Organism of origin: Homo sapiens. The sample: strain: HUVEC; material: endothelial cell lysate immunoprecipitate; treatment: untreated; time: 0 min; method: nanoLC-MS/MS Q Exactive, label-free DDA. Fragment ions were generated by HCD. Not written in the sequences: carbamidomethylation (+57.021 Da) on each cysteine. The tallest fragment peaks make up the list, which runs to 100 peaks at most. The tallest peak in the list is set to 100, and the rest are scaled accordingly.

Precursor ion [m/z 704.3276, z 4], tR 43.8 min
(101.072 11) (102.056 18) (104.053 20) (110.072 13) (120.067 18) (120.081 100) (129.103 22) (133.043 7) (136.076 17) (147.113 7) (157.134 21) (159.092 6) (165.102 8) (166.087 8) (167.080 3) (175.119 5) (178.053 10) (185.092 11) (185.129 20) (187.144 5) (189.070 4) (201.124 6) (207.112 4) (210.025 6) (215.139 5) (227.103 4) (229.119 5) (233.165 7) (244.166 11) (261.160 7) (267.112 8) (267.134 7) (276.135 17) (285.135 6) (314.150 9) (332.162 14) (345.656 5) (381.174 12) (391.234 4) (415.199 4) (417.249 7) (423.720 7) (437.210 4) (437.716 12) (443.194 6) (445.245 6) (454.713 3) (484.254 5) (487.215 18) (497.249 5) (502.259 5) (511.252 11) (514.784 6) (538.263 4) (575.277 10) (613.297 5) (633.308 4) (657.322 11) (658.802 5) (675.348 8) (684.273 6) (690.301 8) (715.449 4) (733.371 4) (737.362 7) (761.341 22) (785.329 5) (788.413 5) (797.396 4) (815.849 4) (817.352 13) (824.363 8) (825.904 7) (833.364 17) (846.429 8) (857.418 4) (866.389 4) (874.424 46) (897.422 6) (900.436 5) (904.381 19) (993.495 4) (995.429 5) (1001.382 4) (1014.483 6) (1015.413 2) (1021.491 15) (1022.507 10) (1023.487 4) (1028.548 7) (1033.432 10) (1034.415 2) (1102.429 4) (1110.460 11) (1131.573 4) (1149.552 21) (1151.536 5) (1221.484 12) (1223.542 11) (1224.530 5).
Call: FRCPEALFQPSFLGMESCGIHETT, probability 99%
Monoisotopic mass: 2813.2611 Da
Intensity explained: 60%
Bond coverage: 13 of 23
Precursor neutral mass: 2813.281 Da
Fragment ions: imm(Q) 101.072, y1-H2O 102.056, imm(M) 104.053, imm(H) 110.072, y1 120.067, imm(F) 120.081, imm(C(cam)) 133.043, int(PS-H2O) 167.080, int(PS) 185.092, int(GM) 189.070, int(PE) 227.103, int(LF-CO) 233.165, int(LF) 261.160, int(FQ) 276.135, int(PSF-H2O) 314.150, int(PSF) 332.162, b5²⁺ 345.656, b6²⁺ 381.174, b7²⁺ 437.716, int(PSFL) 445.245, y4 487.215, b8²⁺ 511.252, b9²⁺ 575.277, int(PSFLGM) 633.308, y6 657.322, b11-NH3²⁺ 658.802, b5 690.301, b6 761.341, b13²⁺ 797.396, y7 817.352, y15-H2O²⁺ 824.363, b14²⁺ 825.904, y15²⁺ 833.364, a7 846.429, b7 874.424, y8 904.381, a8 993.495, y9-H2O 1015.413, b8 1021.491, y9 1033.432, b9 1149.552, y11 1221.484
Probably co-isolated: ALLDEECWFPK, charge 2, m/z 704.34; its peaks: y1 147.113, b2 185.129, y2 244.166, y3 391.234, y6 866.389, y7 995.429, y8 1110.460, y9 1223.542